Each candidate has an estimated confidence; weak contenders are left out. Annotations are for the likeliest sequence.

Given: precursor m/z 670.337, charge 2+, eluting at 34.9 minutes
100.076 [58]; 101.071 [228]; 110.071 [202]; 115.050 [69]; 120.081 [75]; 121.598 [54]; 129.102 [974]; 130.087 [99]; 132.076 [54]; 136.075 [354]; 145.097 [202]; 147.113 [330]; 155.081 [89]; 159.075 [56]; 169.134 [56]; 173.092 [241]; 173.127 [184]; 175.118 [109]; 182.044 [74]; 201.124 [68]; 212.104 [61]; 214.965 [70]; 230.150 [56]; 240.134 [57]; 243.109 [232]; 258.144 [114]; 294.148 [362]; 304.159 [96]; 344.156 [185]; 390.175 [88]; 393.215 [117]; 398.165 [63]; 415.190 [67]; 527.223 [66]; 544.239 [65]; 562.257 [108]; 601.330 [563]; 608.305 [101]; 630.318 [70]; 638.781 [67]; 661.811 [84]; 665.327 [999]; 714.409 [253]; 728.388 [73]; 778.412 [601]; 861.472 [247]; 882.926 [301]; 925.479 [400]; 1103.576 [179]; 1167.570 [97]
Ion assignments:
imm Q	101.071
internal GG	115.050
imm F	120.081
y1-H2O	129.102
y1-NH3	130.087
a2	145.097
y1	147.113
b2-H2O	155.081
internal TG	159.075
b2	173.092
b3-H2O	212.104
y2-CH4SO	230.150
internal IGS-H2O	240.134
internal GGQ	243.109
internal IGS	258.144
y2	294.148
internal TGGQ	344.156
internal GGQF	390.175
y3	393.215
b5-NH3	398.165
b5	415.190
b6	562.257
y6-CH4SO	601.330
y5	608.305
y6	665.327
y7-CH4SO	714.409
y7	778.412
y8	925.479
y11-CH4SO	1103.576
y11	1167.570
Interpretation: ATGGQFIGSQVM(ox)K (99%)
Elemental formula: C57H94N16O19S
Calculated monoisotopic mass: 1338.6602 Da
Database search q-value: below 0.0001
Protein's organism: Nasonia vitripennis
Measured neutral mass: 1338.659 Da
Order taken from the database: A1-T2, G3-Q5, S9-Q10

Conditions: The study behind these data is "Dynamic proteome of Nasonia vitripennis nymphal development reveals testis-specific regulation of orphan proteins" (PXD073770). The sample was obtained from Nasonia vitripennis. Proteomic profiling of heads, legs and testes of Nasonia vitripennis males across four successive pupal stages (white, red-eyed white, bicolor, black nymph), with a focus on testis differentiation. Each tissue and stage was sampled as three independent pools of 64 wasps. The proteins underwent trypsin digestion. Recorded on Q Exactive HF.